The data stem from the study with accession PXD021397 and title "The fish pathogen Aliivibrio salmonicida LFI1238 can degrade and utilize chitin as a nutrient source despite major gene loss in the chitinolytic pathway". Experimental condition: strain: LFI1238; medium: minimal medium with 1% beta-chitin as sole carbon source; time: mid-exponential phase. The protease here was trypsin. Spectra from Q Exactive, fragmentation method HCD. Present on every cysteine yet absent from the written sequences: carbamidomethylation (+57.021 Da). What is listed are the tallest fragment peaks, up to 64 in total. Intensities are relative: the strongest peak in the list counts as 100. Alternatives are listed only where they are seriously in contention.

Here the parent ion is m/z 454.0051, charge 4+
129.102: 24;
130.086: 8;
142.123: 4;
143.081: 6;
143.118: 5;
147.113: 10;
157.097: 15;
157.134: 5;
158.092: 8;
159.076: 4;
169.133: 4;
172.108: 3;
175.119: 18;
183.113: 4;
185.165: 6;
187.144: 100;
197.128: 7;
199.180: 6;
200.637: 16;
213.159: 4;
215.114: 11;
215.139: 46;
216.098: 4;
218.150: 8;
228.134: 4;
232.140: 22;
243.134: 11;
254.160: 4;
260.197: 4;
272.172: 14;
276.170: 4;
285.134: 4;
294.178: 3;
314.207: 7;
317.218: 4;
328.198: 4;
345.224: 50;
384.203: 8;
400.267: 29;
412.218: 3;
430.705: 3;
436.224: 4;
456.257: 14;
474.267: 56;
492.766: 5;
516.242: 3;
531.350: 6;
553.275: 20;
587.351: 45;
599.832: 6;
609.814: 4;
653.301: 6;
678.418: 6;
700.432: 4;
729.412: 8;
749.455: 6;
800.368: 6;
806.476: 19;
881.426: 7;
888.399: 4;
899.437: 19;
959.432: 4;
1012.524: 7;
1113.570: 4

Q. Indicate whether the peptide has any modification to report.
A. No modifications to list.

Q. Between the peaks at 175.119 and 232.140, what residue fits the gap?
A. A residue mass of 57.021, that of glycine (G), matches the observed gap of 57.021.

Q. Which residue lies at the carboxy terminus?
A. Arginine, i.e. R.

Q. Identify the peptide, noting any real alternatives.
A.
1. TIVFHGKGDSAILELGR [99%]

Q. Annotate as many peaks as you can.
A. 187.144: a2, 474.267: y4, 345.224: y3, 215.139: b2, 587.351: y5, 232.140: y2, 175.119: y1, 456.257: y4-H2O, 215.114: y2-NH3, 243.134: int. LE, 158.092: y1-NH3, 384.203: int. VFH, 314.207: b3, 197.128: b2-H2O, 185.165: int. IV-CO, 285.134: int. FH, 328.198: y3-NH3, 1113.570: b11, 700.432: y6, 213.159: int. IV, 159.076: int. SA, 294.178: y5 2+

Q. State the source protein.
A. Lipoprotein (VSAL_I0866, B6EHX2), residues 82 to 98.

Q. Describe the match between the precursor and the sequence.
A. Using the theoretical m/z of 454.0046, one obtains an error of +1.1 ppm.

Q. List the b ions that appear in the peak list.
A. b2, b3 and b11.